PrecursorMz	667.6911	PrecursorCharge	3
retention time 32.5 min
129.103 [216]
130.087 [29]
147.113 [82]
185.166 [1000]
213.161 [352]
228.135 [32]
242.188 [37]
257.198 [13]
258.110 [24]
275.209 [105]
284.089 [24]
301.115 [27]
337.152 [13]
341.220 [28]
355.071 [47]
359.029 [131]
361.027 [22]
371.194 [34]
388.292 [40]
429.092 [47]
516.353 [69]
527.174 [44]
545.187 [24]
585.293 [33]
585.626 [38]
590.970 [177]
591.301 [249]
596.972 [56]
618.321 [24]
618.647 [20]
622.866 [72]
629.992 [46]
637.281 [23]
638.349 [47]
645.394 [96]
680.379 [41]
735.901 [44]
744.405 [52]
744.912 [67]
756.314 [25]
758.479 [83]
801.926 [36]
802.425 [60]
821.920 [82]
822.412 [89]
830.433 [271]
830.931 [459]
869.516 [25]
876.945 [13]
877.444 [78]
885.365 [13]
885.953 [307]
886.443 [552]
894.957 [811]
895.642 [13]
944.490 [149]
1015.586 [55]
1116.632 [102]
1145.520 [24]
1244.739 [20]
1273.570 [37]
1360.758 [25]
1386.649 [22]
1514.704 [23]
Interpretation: LVQGDQ(deam)DKTEQLEQLKK (leaning, 65%); or LVQ(deam)GDQDKTEQLEQLKK (doubtful, 35%)
Same sequence; the site is what is uncertain.
Protein match: Calcium-binding and coiled-coil domain-containing protein 2 (CALCOCO2, Q13137)
Location: 247-263
Taxon: Homo sapiens
Labelled peaks for the leading candidate: 129.103 (y1-H2O) | 130.087 (y1-NH3) | 147.113 (y1) | 185.166 (a2) | 213.161 (b2) | 228.135 (internal VQ) | 242.188 (internal LK) | 257.198 (y2-H2O) | 258.110 (internal EQ) | 275.209 (y2) | 301.115 (internal QGD) | 341.220 (b3) | 371.194 (internal EQL) | 388.292 (y3) | 516.353 (y4) | 596.972 (y15 3+) | 622.866 (y10 2+) | 629.992 (y16 3+) | 645.394 (y5) | 680.379 (y11 2+) | 735.901 (y12-H2O 2+) | 744.912 (y12 2+) | 758.479 (y6) | 802.425 (y13 2+) | 821.920 (y14-H2O 2+) | 822.412 (y14-NH3 2+) | 830.931 (y14 2+) | 869.516 (y7-NH3) | 885.953 (y15-H2O 2+) | 886.443 (y15-NH3 2+) | 894.957 (y15 2+) | 944.490 (y16 2+) | 1015.586 (y8) | 1116.632 (y9) | 1244.739 (y10)

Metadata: organism=Homo sapiens. enzyme=trypsin. The spectra were recorded with HCD fragmentation.